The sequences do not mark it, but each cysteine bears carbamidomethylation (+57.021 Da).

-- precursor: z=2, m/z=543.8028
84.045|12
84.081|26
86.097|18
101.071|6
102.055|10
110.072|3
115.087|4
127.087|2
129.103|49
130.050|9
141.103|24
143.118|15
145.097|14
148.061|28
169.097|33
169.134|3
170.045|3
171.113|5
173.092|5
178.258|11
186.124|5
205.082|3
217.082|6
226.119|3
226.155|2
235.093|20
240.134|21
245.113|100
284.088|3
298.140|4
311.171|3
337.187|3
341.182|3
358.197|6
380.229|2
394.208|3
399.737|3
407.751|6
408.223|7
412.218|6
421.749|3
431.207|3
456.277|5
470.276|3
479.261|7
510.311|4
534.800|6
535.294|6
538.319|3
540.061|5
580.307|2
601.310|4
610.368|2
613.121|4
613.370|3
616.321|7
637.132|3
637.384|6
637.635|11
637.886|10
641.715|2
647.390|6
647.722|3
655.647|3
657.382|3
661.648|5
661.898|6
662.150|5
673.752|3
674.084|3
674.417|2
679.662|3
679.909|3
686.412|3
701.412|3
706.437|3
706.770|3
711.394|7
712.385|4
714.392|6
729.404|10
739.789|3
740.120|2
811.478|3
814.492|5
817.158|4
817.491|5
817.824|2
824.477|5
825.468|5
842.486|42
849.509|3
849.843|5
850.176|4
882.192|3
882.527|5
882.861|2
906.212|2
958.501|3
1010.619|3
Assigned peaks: 148.061: y1; 245.113: y2; 358.197: y3; 958.501: y9; 186.124: b2; 431.207: b4; 616.321: b6; 729.404: b7; 842.486: b8; 421.749: b8++; 470.276: b9++; 130.050: y1-H2O; 169.097: b2-NH3; 711.394: b7-H2O; 712.385: b7-NH3; 824.477: b8-H2O; 825.468: b8-NH3; 701.412: a7; 814.492: a8; 534.800: p-H2O++; 535.294: p-NH3++; 84.045: Imm-E-H2O; 84.081: Imm-K-NH3; 86.097: Imm-L/I; 102.055: Imm-E
Sequence: KGNMGKILPE (prob. 99%)
Calculated mass: 1085.5903 Da | Precursor mass error: +0.7 ppm | Intensity explained: 46% | Bond coverage: 7 of 9 | Precursor neutral mass: 1085.591 Da

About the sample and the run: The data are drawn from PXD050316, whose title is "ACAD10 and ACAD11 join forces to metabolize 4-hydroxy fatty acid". The material is from Homo sapiens. Protease: Glu-C. Setup: Orbitrap Fusion Lumos, HCD.